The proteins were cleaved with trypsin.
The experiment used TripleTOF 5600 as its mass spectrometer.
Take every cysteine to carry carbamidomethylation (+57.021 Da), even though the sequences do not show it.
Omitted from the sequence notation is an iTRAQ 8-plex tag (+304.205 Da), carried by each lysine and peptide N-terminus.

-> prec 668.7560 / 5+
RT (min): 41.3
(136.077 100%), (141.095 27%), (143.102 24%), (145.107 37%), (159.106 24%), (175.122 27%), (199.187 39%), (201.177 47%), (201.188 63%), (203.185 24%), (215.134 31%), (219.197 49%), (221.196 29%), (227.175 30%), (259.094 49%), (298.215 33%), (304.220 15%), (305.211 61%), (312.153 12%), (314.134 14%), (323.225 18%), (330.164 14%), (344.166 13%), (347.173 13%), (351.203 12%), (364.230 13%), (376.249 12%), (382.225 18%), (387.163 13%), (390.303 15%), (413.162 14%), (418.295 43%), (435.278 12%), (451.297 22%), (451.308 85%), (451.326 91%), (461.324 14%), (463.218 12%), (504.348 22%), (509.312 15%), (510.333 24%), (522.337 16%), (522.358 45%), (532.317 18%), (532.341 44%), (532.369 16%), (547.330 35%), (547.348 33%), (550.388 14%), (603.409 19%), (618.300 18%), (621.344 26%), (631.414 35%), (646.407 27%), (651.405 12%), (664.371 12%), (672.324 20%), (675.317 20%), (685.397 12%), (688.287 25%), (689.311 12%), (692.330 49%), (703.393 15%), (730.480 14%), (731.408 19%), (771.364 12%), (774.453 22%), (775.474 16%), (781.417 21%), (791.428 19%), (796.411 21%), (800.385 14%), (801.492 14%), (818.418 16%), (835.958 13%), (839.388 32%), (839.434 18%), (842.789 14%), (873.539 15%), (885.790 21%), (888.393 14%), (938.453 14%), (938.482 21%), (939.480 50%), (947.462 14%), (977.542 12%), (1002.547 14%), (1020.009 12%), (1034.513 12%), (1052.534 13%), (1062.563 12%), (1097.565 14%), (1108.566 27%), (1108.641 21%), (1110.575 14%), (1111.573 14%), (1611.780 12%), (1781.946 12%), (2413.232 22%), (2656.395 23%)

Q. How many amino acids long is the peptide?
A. Length: 23 residues.

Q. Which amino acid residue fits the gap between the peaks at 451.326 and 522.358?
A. The spacing comes out at 71.032. That corresponds to alanine (A), residue mass 71.037.

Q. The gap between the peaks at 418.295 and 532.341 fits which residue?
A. A residue mass of 114.043, that of asparagine (N), matches the observed gap of 114.046.

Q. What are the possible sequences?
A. LNVVAPWREWDITGREDAIEYAK
Assignment confidence: 99%
Not ruled out: none in contention

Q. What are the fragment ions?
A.
ion	m/z
immonium Y	136.077
y1	451.326
y2	522.358
b2	532.341
b1	418.295
b3	631.414
b18	2413.232
a2	504.348
b17(3+)	781.417
b20(3+)	885.790
a3	603.409
a1	390.303
b4	730.480
b19(3+)	842.789
b11(2+)	835.958
b9(2+)	685.397